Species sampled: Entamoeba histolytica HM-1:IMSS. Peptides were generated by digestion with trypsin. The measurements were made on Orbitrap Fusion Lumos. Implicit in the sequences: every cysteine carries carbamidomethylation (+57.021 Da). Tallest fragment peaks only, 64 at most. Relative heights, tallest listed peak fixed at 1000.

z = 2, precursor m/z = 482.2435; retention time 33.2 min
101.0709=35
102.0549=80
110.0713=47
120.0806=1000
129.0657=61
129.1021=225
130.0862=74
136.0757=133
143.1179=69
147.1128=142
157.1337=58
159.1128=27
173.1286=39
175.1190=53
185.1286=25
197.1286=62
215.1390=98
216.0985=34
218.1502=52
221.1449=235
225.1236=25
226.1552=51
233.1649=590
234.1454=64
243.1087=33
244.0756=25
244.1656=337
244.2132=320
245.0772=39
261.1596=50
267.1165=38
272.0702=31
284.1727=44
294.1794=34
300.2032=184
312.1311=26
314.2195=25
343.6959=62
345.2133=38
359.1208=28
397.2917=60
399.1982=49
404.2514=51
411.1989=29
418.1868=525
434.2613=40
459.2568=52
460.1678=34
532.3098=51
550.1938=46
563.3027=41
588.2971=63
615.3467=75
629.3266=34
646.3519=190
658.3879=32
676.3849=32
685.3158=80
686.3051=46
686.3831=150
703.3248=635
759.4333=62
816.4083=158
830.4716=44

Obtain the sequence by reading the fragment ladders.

The 2+ precursor ion, m/z 482.2435, has neutral mass 962.472 Da.

y ladder as read from the C-terminus, with water plus a proton (19.018) as the base:
y1 147.1128: +128.0950 = K
y2 244.1656: +97.0528 = P
y3 345.2133: +101.0477 = T
y4 459.2568: +114.0435 = N
y5 588.2971: +129.0403 = E
y6 703.3248: +115.0277 = D
y7 816.4083: +113.0835 = L/I
End of the y ladder to MH+: 147.07 = F

Spectrum assigned to FIDENTPK (calc. 962.471 Da). These steps cannot tell L from I.

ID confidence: 99%
Peak labels:
y1	147.1128
y2	244.1656
y3	345.2133
y4	459.2568
y5	588.2971
y6	703.3248
y7	816.4083
b2	261.1596
y1-H2O	129.1021
y1-NH3	130.0862
y2-H2O	226.1552
y6-H2O	685.3158
y6-NH3	686.3051
a2	233.1649
int. NT	216.0985
int. DE	245.0772
int. DEN	359.1208
int. DENT	460.1678
imm(E)	102.0549
imm(F)	120.0806